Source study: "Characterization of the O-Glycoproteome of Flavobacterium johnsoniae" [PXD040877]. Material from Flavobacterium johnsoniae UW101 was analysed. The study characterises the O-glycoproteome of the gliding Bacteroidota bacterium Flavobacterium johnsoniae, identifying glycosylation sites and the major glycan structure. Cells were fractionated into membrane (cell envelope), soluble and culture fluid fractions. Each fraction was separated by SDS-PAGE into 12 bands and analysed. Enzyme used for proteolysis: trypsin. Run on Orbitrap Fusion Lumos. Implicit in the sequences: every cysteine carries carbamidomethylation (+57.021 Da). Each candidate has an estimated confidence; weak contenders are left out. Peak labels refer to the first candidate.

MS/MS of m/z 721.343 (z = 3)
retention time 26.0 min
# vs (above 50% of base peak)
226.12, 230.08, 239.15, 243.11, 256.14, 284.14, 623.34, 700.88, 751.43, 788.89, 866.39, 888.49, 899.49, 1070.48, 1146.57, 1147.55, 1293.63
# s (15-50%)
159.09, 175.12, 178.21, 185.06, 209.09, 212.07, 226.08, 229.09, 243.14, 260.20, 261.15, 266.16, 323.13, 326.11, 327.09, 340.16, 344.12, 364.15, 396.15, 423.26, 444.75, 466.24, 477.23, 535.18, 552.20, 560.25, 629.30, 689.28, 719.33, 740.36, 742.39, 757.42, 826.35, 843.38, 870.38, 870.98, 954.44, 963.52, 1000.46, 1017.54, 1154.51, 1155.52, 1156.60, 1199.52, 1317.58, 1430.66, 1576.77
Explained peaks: 230.08 b2 | 788.89 y12^2 | 751.43 y6 | 623.34 y5 | 1293.63 y10 | 888.49 y7 | 1146.57 y9 | 260.20 y2 | 212.07 b2-H2O | 826.35 int PWFEEH | 1576.77 y12 | 740.36 y11^2 | 444.75 y7^2 | 326.11 b3-H2O | 870.38 b14^2 | 423.26 y3 | 477.23 int AEYL | 364.15 int AEY | 159.09 immonium W | 1017.54 y8 | 344.12 b3 | 560.25 int PWFE | 466.24 int EHKA | 396.15 int EEH | 327.09 b3-NH3
What it could be: {"DNNNKPWFEEHKAEYLK": "99%"}
Modified residues: none; Calculated mass: 2161.0229 Da; Bonds covered: 12 of 16; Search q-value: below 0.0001; Organism: Flavobacterium johnsoniae; Order not fixed by the main ion series: D1-N2, N4-K5, A13-E14, L16-K17